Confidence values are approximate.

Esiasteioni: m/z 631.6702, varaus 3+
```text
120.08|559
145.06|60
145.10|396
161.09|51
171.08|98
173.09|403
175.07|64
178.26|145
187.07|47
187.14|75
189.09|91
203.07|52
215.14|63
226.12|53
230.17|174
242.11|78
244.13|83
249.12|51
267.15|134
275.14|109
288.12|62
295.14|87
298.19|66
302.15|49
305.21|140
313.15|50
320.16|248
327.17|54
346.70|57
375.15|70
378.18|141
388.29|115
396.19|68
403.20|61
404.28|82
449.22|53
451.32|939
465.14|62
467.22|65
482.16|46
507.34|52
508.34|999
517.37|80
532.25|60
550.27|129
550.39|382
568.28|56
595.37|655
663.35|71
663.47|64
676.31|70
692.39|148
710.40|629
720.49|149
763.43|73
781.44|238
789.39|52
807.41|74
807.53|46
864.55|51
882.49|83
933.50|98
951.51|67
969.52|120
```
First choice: TAFFTISGVSTADSGK[+304.2071]
Est. probability: 99%
Mods: a TMTpro tag on K16
Error: +1.9 ppm
Matched intensity: 78%
Cleavages seen: 11 of 15
Protein match: Myomesin-1 (Myom1, Q62234)
Protein's organism: Mus musculus
Neutral mass: 1891.989 Da
Order taken from the database: T1-A2, I6-V9
Ions assigned:
451.32  y(1)
508.34  y(2)
595.37  y(3)
298.19  y(3)^2
710.40  y(4)
781.44  y(5)
882.49  y(6)
969.52  y(7)
173.09  b(2)
320.16  b(3)
467.22  b(4)
568.28  b(5)
692.39  y(4)-18
346.70  y(4)-18^2
763.43  y(5)-18
951.51  y(7)-18
302.15  b(3)-18
449.22  b(4)-18
550.27  b(5)-18
807.41  b(8)-18
145.10  a(2)
145.06  internal-SG
161.09  internal-ST-28
171.08  internal-ST-18
175.07  internal-DS-28
187.07  internal-AD
187.14  internal-TI-28
189.09  internal-ST
203.07  internal-DS
215.14  internal-TI
226.12  internal-SGV-18
244.13  internal-SGV
249.12  internal-FT
267.15  internal-FF-28
288.12  internal-TAD
295.14  internal-FF
375.15  internal-STAD
378.18  internal-FFT-18
396.19  internal-FFT
120.08  imm. F
305.21  whole tag

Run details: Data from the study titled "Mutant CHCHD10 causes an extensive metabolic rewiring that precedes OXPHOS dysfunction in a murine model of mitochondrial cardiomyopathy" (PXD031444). The biological source of the sample is Mus musculus. Conditions of this sample: material: heart. The digesting enzyme was trypsin. Acquisition details: instrument Orbitrap Fusion Lumos, fragmentation HCD.